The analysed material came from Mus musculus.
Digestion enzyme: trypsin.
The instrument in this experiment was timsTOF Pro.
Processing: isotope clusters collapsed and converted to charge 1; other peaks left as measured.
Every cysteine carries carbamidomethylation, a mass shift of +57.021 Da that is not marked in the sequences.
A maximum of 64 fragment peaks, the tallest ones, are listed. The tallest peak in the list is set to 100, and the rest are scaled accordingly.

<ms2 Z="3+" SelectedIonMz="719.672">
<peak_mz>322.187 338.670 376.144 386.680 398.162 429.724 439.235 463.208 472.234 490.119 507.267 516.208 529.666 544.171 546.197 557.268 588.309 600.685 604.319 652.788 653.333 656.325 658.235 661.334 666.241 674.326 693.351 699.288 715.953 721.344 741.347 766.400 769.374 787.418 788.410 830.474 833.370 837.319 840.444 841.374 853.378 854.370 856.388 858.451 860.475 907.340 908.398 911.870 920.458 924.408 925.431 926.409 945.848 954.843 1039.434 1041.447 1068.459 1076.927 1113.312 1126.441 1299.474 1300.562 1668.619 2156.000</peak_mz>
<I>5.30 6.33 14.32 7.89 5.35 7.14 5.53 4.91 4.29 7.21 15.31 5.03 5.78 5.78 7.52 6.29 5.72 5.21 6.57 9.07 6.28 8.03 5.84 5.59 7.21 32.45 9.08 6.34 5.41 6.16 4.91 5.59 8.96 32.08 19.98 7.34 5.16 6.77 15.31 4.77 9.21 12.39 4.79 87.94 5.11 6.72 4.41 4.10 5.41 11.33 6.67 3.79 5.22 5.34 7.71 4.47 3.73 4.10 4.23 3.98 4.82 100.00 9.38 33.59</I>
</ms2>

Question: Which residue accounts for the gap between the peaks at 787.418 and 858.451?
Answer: It works out to 71.033, which fits alanine (A) (residue mass 71.037).

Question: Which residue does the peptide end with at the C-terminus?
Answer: R, arginine.

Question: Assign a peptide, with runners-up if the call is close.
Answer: KDDTLTLAPYDACWNAFR
Conf.: 99%

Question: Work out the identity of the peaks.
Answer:
y2	322.187
y4	507.267
y5	693.351
y6	853.378
y7	924.408
y8	1039.434
b6	674.326
b7	787.418
b8	858.451
b8++	429.724
y5-NH3++	338.670
b6-H2O	656.325
b8-H2O	840.444

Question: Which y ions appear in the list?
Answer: y2, y4, y5, y6, y7 and y8.